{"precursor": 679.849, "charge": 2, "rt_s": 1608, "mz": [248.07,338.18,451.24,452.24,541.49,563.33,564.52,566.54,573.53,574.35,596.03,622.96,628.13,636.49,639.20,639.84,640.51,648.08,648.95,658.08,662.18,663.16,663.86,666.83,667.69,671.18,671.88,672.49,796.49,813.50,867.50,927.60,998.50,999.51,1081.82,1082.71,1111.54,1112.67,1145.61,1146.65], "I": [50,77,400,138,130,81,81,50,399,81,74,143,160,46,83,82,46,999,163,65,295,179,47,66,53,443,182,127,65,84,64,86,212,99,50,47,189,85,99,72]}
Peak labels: y2+ +TK at 248.07, y5+ +AMI at 563.33, y7+ +HL at 813.50, y8+ +N at 927.60, y10+ +M[+15.9949]A at 1145.61, y10++ at 573.53, y11++ +V at 622.96, b8+ at 867.50, b10+ +MI at 1111.54, y10-H2O++ at 564.52, b9+ or y9+ at 998.50, p-H2O++ at 671.18, b10+ M+1 at 1112.67, y10+ M+1 at 1146.65
Best candidate: NVM[+15.9949]ANHLAMITK, very strong
Modified residues: oxidation on M3; Formula: C57H99N17O17S2; Explained intensity: 35%; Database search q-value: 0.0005; Precursor neutral mass: 1357.683 Da

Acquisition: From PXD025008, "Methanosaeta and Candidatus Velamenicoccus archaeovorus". Experimental condition: run type: fraction series; organism: Methanosaeta and Candidatus Velamenicoccus archaeovorus (enrichment culture); material: cells; medium: methanogenic medium with limonene as carbon source; fraction: gel slice 01. The sample was digested using trypsin. Precursors were fragmented using CID; instrument: LTQ Orbitrap Velos. Low-resolution MS/MS; allow 0.5 m/z on fragment masses.